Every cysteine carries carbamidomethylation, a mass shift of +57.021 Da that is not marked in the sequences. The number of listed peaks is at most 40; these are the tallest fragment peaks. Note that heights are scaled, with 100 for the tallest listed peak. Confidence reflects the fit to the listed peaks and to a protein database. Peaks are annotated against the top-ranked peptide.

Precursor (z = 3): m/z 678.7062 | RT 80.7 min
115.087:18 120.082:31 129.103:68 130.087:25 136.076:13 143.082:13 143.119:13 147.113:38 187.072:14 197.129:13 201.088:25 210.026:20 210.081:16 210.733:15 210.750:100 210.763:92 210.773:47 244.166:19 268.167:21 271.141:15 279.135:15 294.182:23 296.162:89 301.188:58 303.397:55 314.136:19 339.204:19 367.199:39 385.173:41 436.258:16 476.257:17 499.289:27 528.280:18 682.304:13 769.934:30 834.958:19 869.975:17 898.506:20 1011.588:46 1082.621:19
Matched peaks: 129.103 y1-18, 130.087 y1-17, 147.113 y1, 197.129 a2, 268.167 a3, 279.135 b3-17, 296.162 b3, 301.188 y3, 339.204 a4, 367.199 b4, 499.289 y5, 682.304 b7, 769.934 y16^2, 869.975 y18^2, 1011.588 y10, 1082.621 y11
Peptide: [-17.0265]-QLAAEGEAAKAPSSKLPTPGK
Estimated probability: 0.90
Formula: C89H148N24O30
Calculated mass: 2033.0793 Da
Precursor error: +8.6 ppm
Matched intensity: 44%
Bond coverage: 9 of 20

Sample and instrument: Origin (species): Drosophila melanogaster. The proteins underwent trypsin digestion. Acquired with HCD fragmentation.